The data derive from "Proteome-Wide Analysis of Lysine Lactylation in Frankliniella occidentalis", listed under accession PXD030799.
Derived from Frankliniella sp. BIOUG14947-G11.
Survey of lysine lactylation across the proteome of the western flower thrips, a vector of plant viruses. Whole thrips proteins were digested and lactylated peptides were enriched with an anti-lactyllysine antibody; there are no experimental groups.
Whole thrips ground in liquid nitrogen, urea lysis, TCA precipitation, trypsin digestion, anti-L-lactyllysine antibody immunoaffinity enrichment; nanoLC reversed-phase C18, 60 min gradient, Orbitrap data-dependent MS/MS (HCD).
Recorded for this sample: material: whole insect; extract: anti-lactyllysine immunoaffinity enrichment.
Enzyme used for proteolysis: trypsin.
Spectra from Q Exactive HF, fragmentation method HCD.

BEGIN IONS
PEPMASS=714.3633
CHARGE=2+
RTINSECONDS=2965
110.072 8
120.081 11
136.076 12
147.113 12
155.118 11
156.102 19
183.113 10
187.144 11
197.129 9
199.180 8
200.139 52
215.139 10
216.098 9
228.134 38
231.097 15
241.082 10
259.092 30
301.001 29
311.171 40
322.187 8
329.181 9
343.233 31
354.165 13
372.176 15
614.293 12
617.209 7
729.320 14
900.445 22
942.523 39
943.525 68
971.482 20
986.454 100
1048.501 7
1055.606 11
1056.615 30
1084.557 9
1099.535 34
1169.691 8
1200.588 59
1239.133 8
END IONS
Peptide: NLTIGK(+72.02)DYEFR
Confidence in the match: 90%
Modifications: lactylation on K6 | Formula: C64H98N16O21 | Calculated monoisotopic mass: 1426.7092 Da | Precursor error: +2.0 ppm | Intensity explained: 48% | Cleavages seen: 6 of 10 | Order not fixed by the main ion series: N1-L2, G5-K6, Y8-E9, F10-R11
Matched peaks:
120.081  imm. F
136.076  imm. Y
187.144  internal LT-CO
197.129  internal LT-H2O
200.139  a_2
215.139  internal LT
228.134  b_2
311.171  b_3-H2O
322.187  y_2
329.181  b_3
614.293  y_4
729.320  y_5
986.454  y_7
1099.535  y_8
1200.588  y_9